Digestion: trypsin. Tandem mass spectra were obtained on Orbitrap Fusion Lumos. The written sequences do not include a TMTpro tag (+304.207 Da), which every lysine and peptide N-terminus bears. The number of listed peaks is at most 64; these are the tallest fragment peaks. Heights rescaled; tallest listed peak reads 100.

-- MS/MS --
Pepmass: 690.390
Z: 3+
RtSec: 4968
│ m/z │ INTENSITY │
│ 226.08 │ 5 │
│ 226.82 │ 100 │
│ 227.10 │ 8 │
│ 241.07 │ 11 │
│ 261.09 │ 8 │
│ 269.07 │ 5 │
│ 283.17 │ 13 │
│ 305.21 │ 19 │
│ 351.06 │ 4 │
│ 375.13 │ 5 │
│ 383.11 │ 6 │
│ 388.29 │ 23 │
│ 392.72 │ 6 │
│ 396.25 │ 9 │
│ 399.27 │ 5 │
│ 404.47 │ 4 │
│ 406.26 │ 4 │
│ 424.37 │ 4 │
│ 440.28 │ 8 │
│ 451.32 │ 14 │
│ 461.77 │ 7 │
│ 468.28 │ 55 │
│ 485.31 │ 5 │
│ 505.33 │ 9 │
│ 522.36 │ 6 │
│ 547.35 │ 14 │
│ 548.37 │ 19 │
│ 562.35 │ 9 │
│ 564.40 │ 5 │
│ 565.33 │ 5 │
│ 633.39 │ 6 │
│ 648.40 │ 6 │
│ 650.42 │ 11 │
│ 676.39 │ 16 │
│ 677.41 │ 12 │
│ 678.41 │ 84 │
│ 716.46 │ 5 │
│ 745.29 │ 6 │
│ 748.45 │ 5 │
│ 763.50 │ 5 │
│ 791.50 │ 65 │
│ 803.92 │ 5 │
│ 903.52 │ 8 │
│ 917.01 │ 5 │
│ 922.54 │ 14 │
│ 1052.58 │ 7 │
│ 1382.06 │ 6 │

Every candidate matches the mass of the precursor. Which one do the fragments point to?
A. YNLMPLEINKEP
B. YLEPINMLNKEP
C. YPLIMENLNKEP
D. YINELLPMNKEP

Answer: C

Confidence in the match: 99%
What each peak is:
m/z 227.10: y2-H2O
m/z 305.21: intact tag
m/z 375.13: int(MEN)
m/z 440.28: a1
m/z 468.28: b1
m/z 565.33: b2
m/z 650.42: a3
m/z 676.39: int(NKE)
m/z 677.41: y3
m/z 678.41: b3
m/z 763.50: a4
m/z 791.50: b4
m/z 922.54: b5